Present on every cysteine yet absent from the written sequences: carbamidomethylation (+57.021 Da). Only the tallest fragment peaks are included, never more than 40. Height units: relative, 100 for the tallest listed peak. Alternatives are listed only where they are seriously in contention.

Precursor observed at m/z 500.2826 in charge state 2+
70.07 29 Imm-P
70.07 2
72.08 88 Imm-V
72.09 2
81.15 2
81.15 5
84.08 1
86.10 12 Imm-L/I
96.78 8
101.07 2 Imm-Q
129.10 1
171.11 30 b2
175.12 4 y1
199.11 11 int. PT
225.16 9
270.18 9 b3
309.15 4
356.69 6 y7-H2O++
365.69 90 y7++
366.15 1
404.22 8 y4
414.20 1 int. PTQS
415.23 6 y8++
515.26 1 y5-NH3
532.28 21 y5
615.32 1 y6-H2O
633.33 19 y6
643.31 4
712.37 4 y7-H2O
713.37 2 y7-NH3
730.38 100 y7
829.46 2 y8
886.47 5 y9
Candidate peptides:
1. LGVPTQSAAR - high, 99%
Chemical formula: C42H74N14O14; Theoretical neutral mass: 998.5509 Da; Mass error: -0.2 ppm; Intensity explained: 92%; Backbone bonds with an ion: 7 of 9; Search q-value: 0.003; Measured neutral mass: 998.551 Da; Termini: one end was not made by the enzyme; Residues the ladder does not order: S7-A9

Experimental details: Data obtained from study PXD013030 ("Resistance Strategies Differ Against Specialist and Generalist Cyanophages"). Conditions of this sample: organism: Synechococcus; treatment: cyanophage infection. Enzymatic digestion was performed using trypsin. Peptides were fragmented with HCD and the spectra were recorded on Q Exactive.